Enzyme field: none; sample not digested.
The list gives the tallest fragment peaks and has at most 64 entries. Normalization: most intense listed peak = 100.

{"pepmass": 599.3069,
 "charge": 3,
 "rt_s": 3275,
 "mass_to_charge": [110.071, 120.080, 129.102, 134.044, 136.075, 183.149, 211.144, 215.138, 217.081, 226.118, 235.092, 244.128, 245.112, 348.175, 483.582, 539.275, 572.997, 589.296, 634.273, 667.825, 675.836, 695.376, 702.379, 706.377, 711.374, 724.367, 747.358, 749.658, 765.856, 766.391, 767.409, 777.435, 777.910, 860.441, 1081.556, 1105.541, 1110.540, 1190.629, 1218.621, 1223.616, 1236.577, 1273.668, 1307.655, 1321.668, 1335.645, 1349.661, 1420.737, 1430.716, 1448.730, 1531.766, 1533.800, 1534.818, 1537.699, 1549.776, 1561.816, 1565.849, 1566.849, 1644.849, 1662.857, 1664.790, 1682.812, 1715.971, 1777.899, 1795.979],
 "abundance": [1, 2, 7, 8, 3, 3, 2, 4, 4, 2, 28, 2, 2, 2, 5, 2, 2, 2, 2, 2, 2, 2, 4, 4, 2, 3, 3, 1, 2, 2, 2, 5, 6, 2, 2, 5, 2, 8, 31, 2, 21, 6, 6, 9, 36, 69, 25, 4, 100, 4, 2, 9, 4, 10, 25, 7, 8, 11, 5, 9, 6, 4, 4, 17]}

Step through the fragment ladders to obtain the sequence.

The precursor's neutral mass is 1794.899 Da, given m/z 599.3069 and charge 3+.

y series, read from the C-terminus, starting from water plus a proton (19.018):
y1 134.044: +115.026 = D
y2 235.092: +101.048 = T
y3 348.175: +113.083 = L/I
y? 1682.812: +1334.637 = residues not identified by this step
Spacing between the final y ion and MH+: 113.09 = L/I

From a start of one proton (1.007), the b ions read from the N-terminal end:
b2 211.144: +210.137 = a gap consistent with L/I + P
b? 589.296: +378.152 = residues not identified by this step
b? 702.379: +113.083 = L/I
b? 1081.556: +379.177 = residues not identified by this step
b? 1218.621: +137.065 = H
b? 1349.661: +131.040 = M
b? 1448.730: +99.069 = V
b? 1561.816: +113.086 = L/I
b? 1662.857: +101.041 = T
Spacing between the final b ion and MH+ minus water: 115.04 = D

Given the precursor mass, the b ion at 211.144 and the y ion at 1682.812 break bonds that are 97.04 apart: P

From these steps alone: LP{378.152}L{379.177}HMVLTD. L is written for L/I.

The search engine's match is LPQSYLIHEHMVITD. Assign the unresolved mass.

378.152 Da is QSY, whose residues add up to 378.154.
379.177 Da is IHE, whose residues add up to 379.186.
Whole peptide: calculated 1794.897 Da, measured 1794.899.

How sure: very high, 99%
What each peak is: 134.044 is y1, 235.092 is y2, 348.175 is y3, 1682.812 is y14, 211.144 is b2, 589.296 is b5, 702.379 is b6, 1081.556 is b9, 1218.621 is b10, 1349.661 is b11, 1448.730 is b12, 1561.816 is b13, 1662.857 is b14, 217.081 is y2-H2O, 1664.790 is y14-H2O, 1430.716 is b12-H2O, 1644.849 is b14-H2O, 183.149 is a2, 1190.629 is a10, 1321.668 is a11, 1420.737 is a12, 215.138 is int(IT), 226.118 is int(PQ), 110.071 is H immonium, 136.075 is Y immonium